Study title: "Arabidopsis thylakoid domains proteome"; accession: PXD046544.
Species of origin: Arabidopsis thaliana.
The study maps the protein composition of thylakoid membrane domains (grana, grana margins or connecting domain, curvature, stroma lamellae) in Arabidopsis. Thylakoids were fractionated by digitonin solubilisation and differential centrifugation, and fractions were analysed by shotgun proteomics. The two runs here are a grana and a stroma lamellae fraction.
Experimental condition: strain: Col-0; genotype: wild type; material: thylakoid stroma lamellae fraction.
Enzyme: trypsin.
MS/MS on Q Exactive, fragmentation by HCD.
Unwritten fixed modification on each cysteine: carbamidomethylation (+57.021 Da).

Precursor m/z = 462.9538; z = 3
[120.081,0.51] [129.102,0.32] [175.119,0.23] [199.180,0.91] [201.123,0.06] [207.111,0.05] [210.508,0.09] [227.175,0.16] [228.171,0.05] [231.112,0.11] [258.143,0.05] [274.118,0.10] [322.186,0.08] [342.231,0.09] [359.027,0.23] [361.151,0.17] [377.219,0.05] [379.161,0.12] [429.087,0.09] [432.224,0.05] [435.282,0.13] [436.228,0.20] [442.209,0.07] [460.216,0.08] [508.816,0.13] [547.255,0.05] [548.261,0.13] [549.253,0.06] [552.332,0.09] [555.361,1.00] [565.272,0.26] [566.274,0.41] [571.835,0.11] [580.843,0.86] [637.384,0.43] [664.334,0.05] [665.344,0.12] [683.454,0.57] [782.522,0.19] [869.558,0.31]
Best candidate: LLGSFSVKPVLAR, secure, 99%
Molecular formula: C65H111N17O16
Precursor mass error: +0.1 ppm
Share of listed intensity explained: 68%
Cleavages seen: 9 of 12
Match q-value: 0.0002
Order taken from the database: P9-A12
Ion assignments:
  175.12 y1
  555.36 y5
  683.45 y6
  342.23 y6++
  782.52 y7
  869.56 y8
  435.28 y8++
  508.82 y9++
  552.33 y10++
  580.84 y11++
  637.38 y12++
  227.18 b2
  571.84 y11-H2O++
  199.18 a2
  228.17 VK internal
  258.14 LGS internal
  379.16 GSFS internal
  120.08 imm. F